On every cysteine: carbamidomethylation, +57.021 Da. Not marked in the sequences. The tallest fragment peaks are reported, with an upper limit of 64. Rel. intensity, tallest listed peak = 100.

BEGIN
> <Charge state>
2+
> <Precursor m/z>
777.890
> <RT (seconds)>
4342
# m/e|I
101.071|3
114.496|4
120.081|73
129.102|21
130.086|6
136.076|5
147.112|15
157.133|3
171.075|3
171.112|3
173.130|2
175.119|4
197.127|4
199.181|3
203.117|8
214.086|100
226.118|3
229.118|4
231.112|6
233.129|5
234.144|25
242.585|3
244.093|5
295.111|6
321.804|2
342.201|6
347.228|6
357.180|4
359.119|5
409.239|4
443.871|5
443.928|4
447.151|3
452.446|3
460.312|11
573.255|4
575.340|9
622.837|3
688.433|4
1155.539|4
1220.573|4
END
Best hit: FM(+15.99)TDNELLDLLSK
Estimated confidence: 0.99
Theoretical neutral mass: 1553.7647 Da
Intensity explained: 48%
Observed mass: 1553.765 Da
Stretches of unproven order: F1-M2, T3-L8
Assignments: imm. F at 120.081 | y2+ at 234.144 | y1-H2O+ at 129.102 | y1+ at 147.112 | y4+ at 460.312 | y5+ at 575.340 | y3+ at 347.228 | y1-NH3+ at 130.086 | b2+ at 295.111 | int. LLD at 342.201 | b2-CH4SO+ at 231.112 | int. DNE at 359.119

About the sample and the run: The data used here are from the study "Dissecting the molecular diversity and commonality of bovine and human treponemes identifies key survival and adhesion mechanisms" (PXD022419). The proteins underwent trypsin digestion. Run on Q Exactive.